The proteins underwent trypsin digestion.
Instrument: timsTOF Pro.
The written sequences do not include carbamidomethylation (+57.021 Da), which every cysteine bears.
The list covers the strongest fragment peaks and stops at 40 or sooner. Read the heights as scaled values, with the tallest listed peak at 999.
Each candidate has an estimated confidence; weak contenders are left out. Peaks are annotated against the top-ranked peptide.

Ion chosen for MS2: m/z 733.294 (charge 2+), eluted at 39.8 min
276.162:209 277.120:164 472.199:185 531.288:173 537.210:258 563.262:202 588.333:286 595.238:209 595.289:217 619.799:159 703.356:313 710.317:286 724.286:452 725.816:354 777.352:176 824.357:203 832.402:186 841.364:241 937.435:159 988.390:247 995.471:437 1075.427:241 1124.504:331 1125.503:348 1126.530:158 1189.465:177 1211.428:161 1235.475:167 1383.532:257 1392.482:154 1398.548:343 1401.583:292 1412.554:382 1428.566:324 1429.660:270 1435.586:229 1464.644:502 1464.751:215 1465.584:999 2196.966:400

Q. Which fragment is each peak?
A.
- 277.120: b2
- 531.288: y5-CH4SO
- 595.238: y10 2+
- 595.289: y5
- 710.317: y6
- 724.286: prec-H2O 2+
- 841.364: y7
- 988.390: y8
- 1075.427: y9
- 1189.465: y10
- 1465.584: prec

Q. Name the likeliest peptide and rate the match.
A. FENSM[Oxidation]MDM[Oxidation]GFPK
Assignment confidence: good
Alternatives: n/a

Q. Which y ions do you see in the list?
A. y5, y6, y7, y8, y9 and y10.